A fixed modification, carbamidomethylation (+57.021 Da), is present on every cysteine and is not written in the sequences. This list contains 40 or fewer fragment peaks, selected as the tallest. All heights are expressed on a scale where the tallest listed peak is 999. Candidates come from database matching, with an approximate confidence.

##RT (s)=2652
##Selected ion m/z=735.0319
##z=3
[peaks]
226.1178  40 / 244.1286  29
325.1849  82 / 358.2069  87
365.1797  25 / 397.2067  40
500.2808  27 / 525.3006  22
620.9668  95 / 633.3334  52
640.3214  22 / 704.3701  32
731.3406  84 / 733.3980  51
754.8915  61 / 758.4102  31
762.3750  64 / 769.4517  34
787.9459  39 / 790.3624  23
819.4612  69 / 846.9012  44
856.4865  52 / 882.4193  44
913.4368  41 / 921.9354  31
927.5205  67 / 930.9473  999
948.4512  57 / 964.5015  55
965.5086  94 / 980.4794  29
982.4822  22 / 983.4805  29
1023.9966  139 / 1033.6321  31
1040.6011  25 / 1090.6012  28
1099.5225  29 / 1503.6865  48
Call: GVSVPALDKDCLWEFQPNK (99%)
Monoisotopic mass: 2202.0779 Da
Error: -1.8 ppm
Intensity explained: 64%
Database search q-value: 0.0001
Protein match: V-type proton ATPase catalytic subunit A (VHA-A, O23654)
Species: Arabidopsis thaliana
Measured neutral mass: 2202.074 Da
Order taken from the database: G1-V2, D8-L12, F15-Q16, P17-K19
Identified fragments:
mz,ion
358.2069,y3
633.3334,y5
762.3750,y6
948.4512,y7
790.3624,y12^2+
846.9012,y13^2+
882.4193,y14^2+
930.9473,y15^2+
980.4794,y16^2+
1023.9966,y17^2+
244.1286,b3
921.9354,y15-18^2+
226.1178,b3-18
325.1849,b4-18
964.5015,b10-18
397.2067,PALD internal
525.3006,PALDK internal

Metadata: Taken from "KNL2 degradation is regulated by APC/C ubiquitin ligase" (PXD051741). The sample was sourced from Arabidopsis thaliana. Peptides were produced with trypsin as the protease. MS/MS acquired on maXis.